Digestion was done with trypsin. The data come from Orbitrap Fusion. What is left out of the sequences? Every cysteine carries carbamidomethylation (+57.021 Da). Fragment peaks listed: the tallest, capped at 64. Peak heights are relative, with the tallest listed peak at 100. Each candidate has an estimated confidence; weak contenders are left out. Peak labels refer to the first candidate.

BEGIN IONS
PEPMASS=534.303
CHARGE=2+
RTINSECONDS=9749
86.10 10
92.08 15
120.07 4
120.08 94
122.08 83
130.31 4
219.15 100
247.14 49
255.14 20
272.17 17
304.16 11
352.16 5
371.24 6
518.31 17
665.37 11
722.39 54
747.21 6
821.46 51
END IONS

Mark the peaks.
272.17 -> y2 +PR, 371.24 -> y3 +V, 518.31 -> y4 +F, 665.37 -> y5 +F, 722.39 -> y6 +G, 821.46 -> y7 +V, 247.14 -> b2 +VF, 255.14 -> y2-NH3, 219.15 -> a2, 304.16 -> int(FVG), 352.16 -> int(GFF), 120.08 -> immonium F

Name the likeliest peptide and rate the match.
VFVGFFVPR
Conf.: almost certain, 99%

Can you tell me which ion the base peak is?
Peak m/z 219.15 -> a2: the first 2 residues (VF), charge 1+, minus CO.